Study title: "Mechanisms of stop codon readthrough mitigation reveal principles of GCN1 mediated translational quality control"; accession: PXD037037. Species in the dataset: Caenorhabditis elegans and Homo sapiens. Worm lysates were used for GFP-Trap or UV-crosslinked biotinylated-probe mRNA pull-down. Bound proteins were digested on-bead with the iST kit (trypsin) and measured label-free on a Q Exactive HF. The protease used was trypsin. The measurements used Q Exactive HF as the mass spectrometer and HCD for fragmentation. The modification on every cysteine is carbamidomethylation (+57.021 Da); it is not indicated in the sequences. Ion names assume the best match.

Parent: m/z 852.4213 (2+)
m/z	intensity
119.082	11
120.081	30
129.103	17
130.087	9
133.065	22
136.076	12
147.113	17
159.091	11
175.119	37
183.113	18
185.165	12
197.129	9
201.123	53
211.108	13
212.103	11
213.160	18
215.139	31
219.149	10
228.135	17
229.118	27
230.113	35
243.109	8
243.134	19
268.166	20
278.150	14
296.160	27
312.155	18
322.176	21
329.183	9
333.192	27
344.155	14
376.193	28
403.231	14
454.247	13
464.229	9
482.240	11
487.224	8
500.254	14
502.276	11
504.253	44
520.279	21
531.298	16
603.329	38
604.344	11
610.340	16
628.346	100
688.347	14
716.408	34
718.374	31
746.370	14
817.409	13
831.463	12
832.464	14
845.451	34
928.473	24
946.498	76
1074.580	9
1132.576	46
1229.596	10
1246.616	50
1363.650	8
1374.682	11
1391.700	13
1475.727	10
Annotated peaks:
m/z 159.091: immonium W
m/z 175.119: y1
m/z 185.165: int. LV-CO
m/z 201.123: a2
m/z 211.108: b2-H2O
m/z 212.103: int. TQ-H2O
m/z 213.160: int. LV
m/z 215.139: int. EL-CO
m/z 228.135: int. VQ
m/z 229.118: b2
m/z 230.113: int. TQ
m/z 243.109: int. QN
m/z 243.134: int. EL
m/z 312.155: b3-H2O
m/z 329.183: int. VTQ
m/z 344.155: int. TQN
m/z 376.193: y3
m/z 487.224: y4-NH3
m/z 504.253: y4
m/z 603.329: y5
m/z 716.408: y6
m/z 845.451: y7
m/z 928.473: y8-H2O
m/z 946.498: y8
m/z 1132.576: y9
m/z 1229.596: y10-NH3
m/z 1246.616: y10
m/z 1374.682: y11
m/z 1475.727: y12
Suggested sequence: EVTQNWTELVQSNR
Reliability: 99%
Molecular formula: C72H114N22O26
Error: +0.3 ppm
Cleavages seen: 11 of 13
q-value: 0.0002
From protein: Small-subunit processome (CELE_F27C1.6, P91280)
Position in protein: 120-133
Species: Caenorhabditis elegans
Neutral mass: 1702.828 Da